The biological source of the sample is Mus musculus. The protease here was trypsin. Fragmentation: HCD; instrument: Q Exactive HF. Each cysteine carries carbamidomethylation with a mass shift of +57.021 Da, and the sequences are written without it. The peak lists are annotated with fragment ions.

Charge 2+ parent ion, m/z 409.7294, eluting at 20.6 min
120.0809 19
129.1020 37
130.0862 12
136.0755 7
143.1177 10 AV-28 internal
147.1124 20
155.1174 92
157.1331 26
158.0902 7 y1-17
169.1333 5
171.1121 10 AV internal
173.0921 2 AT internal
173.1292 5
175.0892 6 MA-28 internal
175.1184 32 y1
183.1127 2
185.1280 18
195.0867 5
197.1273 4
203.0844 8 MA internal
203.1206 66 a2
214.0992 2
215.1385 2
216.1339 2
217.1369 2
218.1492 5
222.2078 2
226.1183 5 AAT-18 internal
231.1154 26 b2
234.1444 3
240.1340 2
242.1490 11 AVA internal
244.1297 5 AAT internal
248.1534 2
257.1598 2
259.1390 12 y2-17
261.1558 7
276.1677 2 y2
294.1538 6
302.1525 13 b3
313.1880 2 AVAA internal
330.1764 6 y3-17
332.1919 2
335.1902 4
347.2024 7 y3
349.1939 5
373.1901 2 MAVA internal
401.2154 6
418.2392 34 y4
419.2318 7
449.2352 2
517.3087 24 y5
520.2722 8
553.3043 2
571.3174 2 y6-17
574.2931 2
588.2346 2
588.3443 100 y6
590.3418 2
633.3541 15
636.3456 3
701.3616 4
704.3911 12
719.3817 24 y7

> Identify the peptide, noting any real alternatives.
1. VMAVAATR, 0.99
Probably co-isolated: LAALNTSK (2+, m/z 409.24): y1 (147.1124), b2 (185.1280), y2 (234.1444), y3 (335.1902), y4 (449.2352), y6 (633.3541), y7 (704.3911)